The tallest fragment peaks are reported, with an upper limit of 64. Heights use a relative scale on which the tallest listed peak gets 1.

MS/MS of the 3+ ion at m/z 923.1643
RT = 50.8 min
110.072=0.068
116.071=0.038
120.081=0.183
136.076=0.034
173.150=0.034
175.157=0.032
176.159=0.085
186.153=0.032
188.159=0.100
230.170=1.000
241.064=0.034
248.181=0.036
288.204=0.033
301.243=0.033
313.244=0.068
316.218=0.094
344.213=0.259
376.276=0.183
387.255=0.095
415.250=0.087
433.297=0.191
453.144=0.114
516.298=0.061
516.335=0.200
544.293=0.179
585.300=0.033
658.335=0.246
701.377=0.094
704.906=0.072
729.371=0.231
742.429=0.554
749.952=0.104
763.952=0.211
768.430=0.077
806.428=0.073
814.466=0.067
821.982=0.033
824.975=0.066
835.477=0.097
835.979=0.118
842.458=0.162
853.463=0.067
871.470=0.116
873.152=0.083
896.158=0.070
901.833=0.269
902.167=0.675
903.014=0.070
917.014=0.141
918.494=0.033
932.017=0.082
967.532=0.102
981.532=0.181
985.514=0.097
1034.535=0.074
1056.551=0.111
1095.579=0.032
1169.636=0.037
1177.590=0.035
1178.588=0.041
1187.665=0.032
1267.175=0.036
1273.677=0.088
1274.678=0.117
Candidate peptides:
#1 [TMT6plex]-NAENAIE[Methyl]ALK[TMT6plex]E[Methyl]YEPEM[Oxidation]GK[TMT6plex] (prob. 0.75)
#2 [TMT6plex]-NAENAIE[Methyl]ALK[TMT6plex]E[Methyl]YEP[Oxidation]EMGK[TMT6plex] (prob. 0.10)
Same sequence; the site is what is uncertain.
Matched peaks, assuming the first:
136.076,immonium Y
230.170,whole tag
316.218,a1
344.213,b1
376.276,y1
387.255,a2
415.250,b2
433.297,y2
516.298,a3
516.335,y3-64
544.293,b3
658.335,b4
701.377,a5
729.371,b5
742.429,y5-64
763.952,b10^2
806.428,y5
814.466,a6
835.477,b11^2
835.979,b11^2 iso1
842.458,b6
871.470,y6-64
901.833,p-64^3
902.167,p-64^3 iso1
917.014,b12^2
981.532,b13^2
985.514,b7
1034.535,y7-64
1056.551,b8
1169.636,b9
1177.590,y8-64
1178.588,y8-64 iso1

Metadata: Sample origin: Mus musculus. Sample details: strain: C57BL/6 background; material: tibialis anterior muscle; health: mixed: healthy and Duchenne muscular dystrophy models; multiplexed genotypes: wild type, mdx, mdx52 (3 mice each); fraction: IEF fraction 72. Peptides were produced with trypsin as the protease. Instrument: Q Exactive (fragmentation by HCD).